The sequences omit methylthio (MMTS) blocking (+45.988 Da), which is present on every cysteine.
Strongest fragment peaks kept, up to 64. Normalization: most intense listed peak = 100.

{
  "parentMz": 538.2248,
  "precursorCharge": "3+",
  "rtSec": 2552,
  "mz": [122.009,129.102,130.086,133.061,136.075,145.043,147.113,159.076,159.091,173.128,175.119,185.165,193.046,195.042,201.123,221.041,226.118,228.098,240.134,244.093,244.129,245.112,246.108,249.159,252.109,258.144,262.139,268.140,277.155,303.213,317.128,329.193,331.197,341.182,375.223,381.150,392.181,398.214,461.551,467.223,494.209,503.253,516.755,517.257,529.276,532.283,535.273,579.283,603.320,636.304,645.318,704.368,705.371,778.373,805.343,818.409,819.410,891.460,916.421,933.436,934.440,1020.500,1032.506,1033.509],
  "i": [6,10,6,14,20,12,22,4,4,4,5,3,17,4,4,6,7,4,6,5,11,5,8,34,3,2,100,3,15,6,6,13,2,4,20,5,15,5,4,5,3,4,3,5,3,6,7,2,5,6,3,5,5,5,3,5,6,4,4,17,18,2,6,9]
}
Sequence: DQGGHEIGWHS[Phospho]PGR - fairly confident
Share of listed intensity explained: 12%
Bond coverage: 4 of 13
Observed mass: 1611.653 Da
What each peak is:
- 329.193: y3
- 535.273: y5-98
- 636.304: y12-98^2
- 317.128: y5^2
- 398.214: y4-98
- 244.093: b2
- 778.373: y7-98
- 175.119: y1
- 891.460: y8-98
- 159.091: imm. W
- 268.140: y5-98^2
- 579.283: y10-98^2
- 1020.500: y9-98

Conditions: Derived from Marchantia polymorpha. The proteins were cleaved with trypsin. Tandem mass spectra were obtained on Orbitrap Exploris 480 by means of HCD fragmentation.